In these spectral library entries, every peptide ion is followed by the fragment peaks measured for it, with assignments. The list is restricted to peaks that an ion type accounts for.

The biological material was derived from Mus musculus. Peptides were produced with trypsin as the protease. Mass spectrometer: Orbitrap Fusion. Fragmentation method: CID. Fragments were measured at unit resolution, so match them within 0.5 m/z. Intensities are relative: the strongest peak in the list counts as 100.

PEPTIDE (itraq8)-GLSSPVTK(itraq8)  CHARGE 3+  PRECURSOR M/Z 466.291
276.71[39] y2^2
364.75[19] b5-H2O^2
373.72[32] b5^2
374.79[100] y4^2
418.31[14] y5^2
423.31[63] b6^2
451.34[52] y1
452.41[11] y1 iso1
457.28[32] b2-H2O
473.78[26] b7^2
552.38[75] y2
553.40[15] y2 iso1
631.40[9] b4-H2O
649.41[61] b4
650.39[16] b4 iso1
748.52[9] y4
845.57[18] b6
Confidence: 0.99

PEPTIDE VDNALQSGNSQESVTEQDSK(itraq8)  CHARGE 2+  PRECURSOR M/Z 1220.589
538.37[30] y2
641.37[11] b6
653.37[17] y3
781.53[25] y4
899.49[13] b9
910.56[25] y5
964.61[15] y15^2
1011.58[100] y6
1012.53[53] y6 iso1
1021.02[13] y16^2
1110.66[14] y7
1197.65[46] y8
1198.68[34] y8 iso1
1326.74[22] y9
1327.60[14] y9 iso1
1411.61[11] b14-H2O
1412.73[17] b14-NH3
1413.65[13] b14-NH3 iso1
1429.69[14] b14
1430.66[11] b14 iso1
1454.73[11] y10
1455.76[11] y10 iso1
1541.83[28] y11
1542.78[18] y11 iso1
1712.81[22] y13
1713.86[27] y13 iso1
1799.90[43] y14
1800.87[45] y14 iso1
Confidence: 0.99

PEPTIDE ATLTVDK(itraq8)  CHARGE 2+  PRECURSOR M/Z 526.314
268.22[10] b3-H2O
369.23[5] b4-H2O
387.25[17] b4
388.25[3] b4 iso1
440.31[29] y5^2
451.35[18] y1
452.34[3] y1 iso1
458.31[3] a5
468.31[45] b5-H2O
469.30[13] b5-H2O iso1
486.33[32] b5
487.30[8] b5 iso1
517.30[45] p-H2O^2
566.37[100] y2
567.35[22] y2 iso1
601.33[9] b6
602.37[3] b6 iso1
665.44[28] y3
666.44[8] y3 iso1
766.50[22] y4
767.51[8] y4 iso1
879.59[3] y5
Confidence: 0.99